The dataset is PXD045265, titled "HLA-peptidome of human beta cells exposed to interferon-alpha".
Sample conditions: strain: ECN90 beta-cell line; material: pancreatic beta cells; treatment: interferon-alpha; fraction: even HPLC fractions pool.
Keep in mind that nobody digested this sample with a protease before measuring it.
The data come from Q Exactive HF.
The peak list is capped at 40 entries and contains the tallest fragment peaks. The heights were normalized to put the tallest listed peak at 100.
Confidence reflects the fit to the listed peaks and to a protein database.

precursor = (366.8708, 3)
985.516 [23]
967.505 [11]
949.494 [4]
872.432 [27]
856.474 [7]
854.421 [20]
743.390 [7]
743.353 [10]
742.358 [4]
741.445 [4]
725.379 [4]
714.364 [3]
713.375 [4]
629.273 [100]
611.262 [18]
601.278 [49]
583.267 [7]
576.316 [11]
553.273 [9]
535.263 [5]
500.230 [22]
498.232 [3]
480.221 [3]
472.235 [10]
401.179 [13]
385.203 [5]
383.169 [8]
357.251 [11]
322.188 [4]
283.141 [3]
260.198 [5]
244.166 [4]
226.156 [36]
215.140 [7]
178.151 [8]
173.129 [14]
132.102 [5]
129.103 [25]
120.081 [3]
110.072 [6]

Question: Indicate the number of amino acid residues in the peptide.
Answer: 9 residues.

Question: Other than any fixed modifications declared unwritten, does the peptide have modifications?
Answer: The answer is no.

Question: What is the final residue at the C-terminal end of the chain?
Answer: Leucine or isoleucine, i.e. L/I.

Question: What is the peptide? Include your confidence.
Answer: IEDRPMPKL, probability 99%

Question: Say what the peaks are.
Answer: y8 985.516; y3 357.251; b8 967.505; y7 856.474; a2 215.140; y2 260.198; y1 132.102; b8-H2O 949.494; y6 741.445; b6 742.358; a6 714.364

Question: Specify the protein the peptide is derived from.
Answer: Mitotic checkpoint serine/threonine-protein kinase BUB1 beta (BUB1B, O60566), residues 745 to 753.

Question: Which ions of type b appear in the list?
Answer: b6 and b8.

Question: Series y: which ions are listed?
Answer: y1, y2, y3, y6, y7 and y8.

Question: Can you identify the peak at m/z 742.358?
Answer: The peak at m/z 742.358 is the ion b6, which here means the first 6 residues (IEDRPM), charge 1+.